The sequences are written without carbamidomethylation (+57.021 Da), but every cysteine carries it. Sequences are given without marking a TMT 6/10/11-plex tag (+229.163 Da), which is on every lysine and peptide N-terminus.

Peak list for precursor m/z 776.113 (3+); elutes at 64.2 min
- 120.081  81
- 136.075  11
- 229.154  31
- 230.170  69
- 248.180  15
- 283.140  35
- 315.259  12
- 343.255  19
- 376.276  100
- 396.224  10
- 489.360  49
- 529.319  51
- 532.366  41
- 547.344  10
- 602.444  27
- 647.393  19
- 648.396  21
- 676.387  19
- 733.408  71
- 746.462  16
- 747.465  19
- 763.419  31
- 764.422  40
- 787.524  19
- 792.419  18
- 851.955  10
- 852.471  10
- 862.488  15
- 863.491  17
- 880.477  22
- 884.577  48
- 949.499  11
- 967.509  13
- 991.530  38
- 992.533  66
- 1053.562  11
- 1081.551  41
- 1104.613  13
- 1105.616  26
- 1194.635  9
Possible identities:
1. IADFGFSNLFTPGQLLK | 0.99
Modified residues: only the fixed ones
Chemical formula: C105[13C]8H174N22[15N]2O28
Bond coverage: 13 of 16
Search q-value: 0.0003
From protein: Serine/threonine-protein kinase SIK3 (Sik3, M0RD40)
Residues: 204-220
Taxon: Rattus norvegicus
Order taken from the database: A2-D3, F10-T11, G13-Q14
Identified fragments: 376.28 -> y(1), 489.36 -> y(2), 602.44 -> y(3), 787.52 -> y(5), 884.58 -> y(6), 992.53 -> y(16)^2, 343.26 -> b(1), 529.32 -> b(3), 676.39 -> b(4), 733.41 -> b(5), 880.48 -> b(6), 967.51 -> b(7), 1081.55 -> b(8), 1194.64 -> b(9), 949.50 -> b(7)-H2O, 315.26 -> a(1), 648.40 -> a(4), 1053.56 -> a(8), 283.14 -> int(PGQ), 396.22 -> int(PGQL), 120.08 -> F immonium, 230.17 -> whole tag

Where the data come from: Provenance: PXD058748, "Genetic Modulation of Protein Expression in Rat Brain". Sampled organism(s): Rattus norvegicus. Conditions of this sample: material: whole brain. Digestion protease: trypsin. The spectra come from Orbitrap Fusion, and fragmentation was by HCD.